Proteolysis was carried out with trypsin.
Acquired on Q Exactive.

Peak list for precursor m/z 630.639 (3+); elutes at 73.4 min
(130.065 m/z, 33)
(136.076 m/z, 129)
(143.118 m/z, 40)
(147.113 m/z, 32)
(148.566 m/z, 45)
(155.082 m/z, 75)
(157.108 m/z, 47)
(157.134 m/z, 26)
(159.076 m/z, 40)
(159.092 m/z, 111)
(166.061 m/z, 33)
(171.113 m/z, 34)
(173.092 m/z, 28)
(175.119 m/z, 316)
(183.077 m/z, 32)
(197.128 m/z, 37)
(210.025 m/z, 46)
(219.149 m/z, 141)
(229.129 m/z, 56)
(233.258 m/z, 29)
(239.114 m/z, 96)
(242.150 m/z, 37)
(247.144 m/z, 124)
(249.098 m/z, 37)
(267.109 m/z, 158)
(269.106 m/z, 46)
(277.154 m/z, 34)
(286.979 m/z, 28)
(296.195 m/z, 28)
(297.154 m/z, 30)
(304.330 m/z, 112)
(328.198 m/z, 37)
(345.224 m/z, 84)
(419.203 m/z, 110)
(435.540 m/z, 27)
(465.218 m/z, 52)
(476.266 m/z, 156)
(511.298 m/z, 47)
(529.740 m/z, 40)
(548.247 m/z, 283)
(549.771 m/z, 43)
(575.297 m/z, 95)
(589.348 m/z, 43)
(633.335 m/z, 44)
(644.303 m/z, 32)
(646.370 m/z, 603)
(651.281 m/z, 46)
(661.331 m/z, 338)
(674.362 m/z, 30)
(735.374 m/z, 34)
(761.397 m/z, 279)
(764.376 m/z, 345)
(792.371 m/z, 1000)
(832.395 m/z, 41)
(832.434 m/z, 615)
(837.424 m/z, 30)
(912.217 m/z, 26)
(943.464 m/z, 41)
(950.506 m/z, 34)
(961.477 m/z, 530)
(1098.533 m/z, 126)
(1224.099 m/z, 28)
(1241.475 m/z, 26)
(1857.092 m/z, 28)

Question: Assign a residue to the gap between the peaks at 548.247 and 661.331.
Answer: Delta = 113.084; match: leucine or isoleucine (L/I) (residue mass 113.084).

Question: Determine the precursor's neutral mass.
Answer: Mass (neutral) 1888.895 Da, computed as (m/z − 1.00728) × 3.

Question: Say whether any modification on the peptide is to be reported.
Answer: None.

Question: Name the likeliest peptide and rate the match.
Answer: RFDEIMHEADGIMVAR
Chance of being right: 0.99

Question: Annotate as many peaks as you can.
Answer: 175.119 y1, 345.224 y3, 476.266 y4, 589.348 y5, 646.370 y6, 761.397 y7, 832.434 y8, 961.477 y9, 1098.533 y10, 549.771 y10^2, 419.203 b3, 548.247 b4, 661.331 b5, 792.371 b6, 465.218 b7^2, 529.740 b8^2, 651.281 b11^2, 157.108 y1-H2O, 229.129 y2-NH3, 328.198 y3-NH3, 943.464 y9-H2O, 644.303 b5-NH3, 633.335 a5, 764.376 a6, 143.118 int(GI-CO), 171.113 int(GI), 239.114 int(HE-CO), 249.098 int(HE-H2O), 267.109 int(HE), 269.106 int(MH)

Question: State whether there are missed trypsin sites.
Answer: The enzyme failed to cut after R1, giving a count of 1.

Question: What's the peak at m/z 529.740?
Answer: Ion b8^2 is the peak at m/z 529.740: the first 8 residues (RFDEIMHE), charge 2+.

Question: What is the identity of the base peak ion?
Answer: The signal at m/z 792.371 is annotated b6: the first 6 residues (RFDEIM), charge 1+.